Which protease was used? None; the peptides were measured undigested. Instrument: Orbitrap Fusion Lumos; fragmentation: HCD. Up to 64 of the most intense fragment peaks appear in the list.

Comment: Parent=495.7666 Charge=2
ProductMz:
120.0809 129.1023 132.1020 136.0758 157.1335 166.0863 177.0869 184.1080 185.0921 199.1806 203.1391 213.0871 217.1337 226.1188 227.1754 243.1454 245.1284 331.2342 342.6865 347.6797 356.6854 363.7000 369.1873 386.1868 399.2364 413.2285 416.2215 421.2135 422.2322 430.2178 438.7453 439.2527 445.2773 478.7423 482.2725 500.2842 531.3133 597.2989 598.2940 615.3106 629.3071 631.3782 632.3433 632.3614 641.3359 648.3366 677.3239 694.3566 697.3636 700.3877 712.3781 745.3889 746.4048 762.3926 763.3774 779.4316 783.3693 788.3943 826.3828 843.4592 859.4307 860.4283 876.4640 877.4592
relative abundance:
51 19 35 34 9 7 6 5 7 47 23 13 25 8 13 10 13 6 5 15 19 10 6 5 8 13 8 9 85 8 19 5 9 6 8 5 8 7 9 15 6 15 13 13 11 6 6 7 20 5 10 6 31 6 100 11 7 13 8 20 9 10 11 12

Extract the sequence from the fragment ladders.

Given a precursor m/z of 495.7666 and a charge of 2+, the neutral mass equals 989.519 Da.

From a start of water plus a proton (19.018), the y ions read from the C-terminal end:
y1 132.1020: +113.0842 = L/I
y2 203.1391: +71.0371 = A
y3 331.2342: +128.0951 = K
y4 445.2773: +114.0431 = N
y6 631.3782: +186.1009 = possibly S + V (order not shown)
y7 746.4048: +115.0266 = D
y8 843.4592: +97.0544 = P
Whole peptide (MH+) minus the last y ion: 147.07 = F

Take a proton (1.007) as the start and read the b series from the N-terminus:
b2 245.1284: +244.1211 = possibly F + P, or L/I + M (order not shown)
b 788.3943: +543.2659 = an unread stretch
b 859.4307: +71.0364 = A
MH+ less water exceeds the last b ion by 113.08, corresponding to L/I

Sequence with mass gaps: FPD<gap 186.1009>NKAL. Mass does not tell L from I, so L stands for either.

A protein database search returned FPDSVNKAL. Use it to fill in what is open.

186.1009 Da is SV, whose residues add up to 186.100.
Its calculated mass is 989.518 Da, and the precursor gives 989.519.

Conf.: near certain
Fragment annotation:
422.2322	y8++
120.0809	F immonium
132.1020	y1
746.4048	y7
217.1337	a2
203.1391	y2
843.4592	y8
631.3782	y6
788.3943	b7
245.1284	b2
413.2285	y8-H2O++
445.2773	y4
859.4307	b8
421.2135	b8-H2O++
430.2178	b8++
331.2342	y3
386.1868	b7-NH3++